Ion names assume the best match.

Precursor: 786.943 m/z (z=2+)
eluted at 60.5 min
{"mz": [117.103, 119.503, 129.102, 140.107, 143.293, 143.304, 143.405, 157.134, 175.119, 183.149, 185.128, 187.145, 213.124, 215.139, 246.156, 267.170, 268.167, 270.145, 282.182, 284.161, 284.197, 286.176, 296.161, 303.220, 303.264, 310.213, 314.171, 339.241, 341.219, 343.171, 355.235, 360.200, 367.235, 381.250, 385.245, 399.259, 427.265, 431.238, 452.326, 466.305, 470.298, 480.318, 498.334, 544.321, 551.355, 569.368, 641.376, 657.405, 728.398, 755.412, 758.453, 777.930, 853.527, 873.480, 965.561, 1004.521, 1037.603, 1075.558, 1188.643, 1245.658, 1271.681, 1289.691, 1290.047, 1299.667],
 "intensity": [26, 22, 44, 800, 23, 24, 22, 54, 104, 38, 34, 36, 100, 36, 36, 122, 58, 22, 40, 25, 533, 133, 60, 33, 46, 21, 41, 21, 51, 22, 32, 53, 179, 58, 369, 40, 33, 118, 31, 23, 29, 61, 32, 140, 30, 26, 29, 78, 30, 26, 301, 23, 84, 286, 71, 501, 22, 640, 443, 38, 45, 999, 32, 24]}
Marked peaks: 175.119 (y1 +R) | 246.156 (y2 +A) | 360.200 (y3 +N) | 431.238 (y4 +A) | 544.321 (y5 +L) | 657.405 (y6 +I) | 758.453 (y7 +T) | 873.480 (y8 +D) | 1004.521 (y9 +M) | 1075.558 (y10 +A) | 1188.643 (y11 +L) | 1289.691 (y12 +T) | 284.197 (b2 +VK(prop)) | 385.245 (b3 +T) | 498.334 (b4 +L) | 569.368 (b5 +A) | 343.171 (y3-NH3) | 1271.681 (y12-H2O) | 728.398 (y13-H2O++) | 267.170 (b2-NH3) | 367.235 (b3-H2O) | 480.318 (b4-H2O) | 551.355 (b5-H2O) | 157.134 (internal-LA-CO) | 185.128 (internal-LA) | 187.145 (internal-TL-CO) | 215.139 (internal-TL) | 268.167 (internal-K(prop)T-H2O) | 286.176 (internal-K(prop)T) | 381.250 (internal-K(prop)TL-H2O) | 399.259 (internal-K(prop)TL) | 470.298 (internal-K(prop)TLA)
Peptide: VK(prop)TLAMDTILANAR
Match probability: 90%
Mods: propionylation on K2
Elemental formula: C68H121N19O21S
Theoretical neutral mass: 1571.8705 Da
Share of listed intensity explained: 74%
Bonds covered: 12 of 13
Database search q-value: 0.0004
Protein's organism: Homo sapiens
Precursor neutral mass: 1571.871 Da
Residues whose order the peaks leave open: V1-K2

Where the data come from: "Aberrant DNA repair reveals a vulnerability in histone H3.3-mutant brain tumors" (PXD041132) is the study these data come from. Taxon: Homo sapiens. Conditions of this sample: strain: U2OS; material: cells (histone gel bands from total extract). The protease here was trypsin. Mass spectrometer: Q Exactive HF. Fragmentation method: HCD.